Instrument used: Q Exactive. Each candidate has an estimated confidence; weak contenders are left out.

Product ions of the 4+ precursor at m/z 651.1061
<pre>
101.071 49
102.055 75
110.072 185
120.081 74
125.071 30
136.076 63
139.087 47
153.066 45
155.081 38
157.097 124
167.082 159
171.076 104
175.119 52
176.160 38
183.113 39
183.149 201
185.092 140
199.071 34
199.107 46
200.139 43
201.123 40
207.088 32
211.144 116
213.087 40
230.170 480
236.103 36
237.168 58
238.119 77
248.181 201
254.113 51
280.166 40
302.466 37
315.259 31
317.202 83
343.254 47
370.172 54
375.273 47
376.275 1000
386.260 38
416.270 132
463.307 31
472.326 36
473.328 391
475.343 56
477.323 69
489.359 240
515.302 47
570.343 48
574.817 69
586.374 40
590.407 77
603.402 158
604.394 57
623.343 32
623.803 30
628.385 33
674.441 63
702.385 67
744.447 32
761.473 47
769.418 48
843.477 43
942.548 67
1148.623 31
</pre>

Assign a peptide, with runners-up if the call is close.
  (tmt)-SPTLSQVHS(ph)PLVTSPSANLK(tmt): probable, 95%

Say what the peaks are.
376.275 → y1+
489.359 → y2+
603.402 → y3+
674.441 → y4+
761.473 → y5+
317.202 → b1+
515.302 → b3+
628.385 → b4+
843.477 → b6+
942.548 → b7+
623.803 → b9++
586.374 → y3-NH3+
744.447 → y5-NH3+
1148.623 → b9-H3PO4+
574.817 → b9-H3PO4++
623.343 → b10-H3PO4++
386.260 → a2+
370.172 → int(PSAN)
101.071 → Q immonium
110.072 → H immonium
230.170 → tag ion

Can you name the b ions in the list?
b1, b3, b4, b6, b7 and b9.

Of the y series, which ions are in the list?
y1, y2, y3, y4 and y5.